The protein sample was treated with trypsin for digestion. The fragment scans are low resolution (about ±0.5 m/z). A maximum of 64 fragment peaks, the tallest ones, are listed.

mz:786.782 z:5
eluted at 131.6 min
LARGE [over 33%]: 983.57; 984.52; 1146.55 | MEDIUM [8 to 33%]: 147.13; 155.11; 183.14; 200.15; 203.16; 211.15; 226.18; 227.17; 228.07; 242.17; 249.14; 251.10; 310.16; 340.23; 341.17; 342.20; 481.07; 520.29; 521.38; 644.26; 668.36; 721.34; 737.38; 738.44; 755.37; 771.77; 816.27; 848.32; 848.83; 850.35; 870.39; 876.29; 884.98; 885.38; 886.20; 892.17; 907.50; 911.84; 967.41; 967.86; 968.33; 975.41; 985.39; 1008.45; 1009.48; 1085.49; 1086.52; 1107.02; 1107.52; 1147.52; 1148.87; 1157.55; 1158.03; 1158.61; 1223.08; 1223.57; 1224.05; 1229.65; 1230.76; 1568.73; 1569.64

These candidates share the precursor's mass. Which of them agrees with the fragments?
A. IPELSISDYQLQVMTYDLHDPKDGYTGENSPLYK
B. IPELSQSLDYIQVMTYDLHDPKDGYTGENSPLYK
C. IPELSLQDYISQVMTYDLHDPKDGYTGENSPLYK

B

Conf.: 0.99
Interpreted peaks:
147.13	y1
183.14	a2
211.15	b2
310.16	y2
340.23	b3
520.29	y4
668.36	b6
721.34	y6
737.38	b7-H2O
755.37	b7
771.77	y20^3
850.35	y7
907.50	y8
967.41	y17^2
983.57	b9
984.52	b9 iso1
1008.45	y9
1146.55	b10
1147.52	b10 iso1
1568.73	y14
1569.64	y14 iso1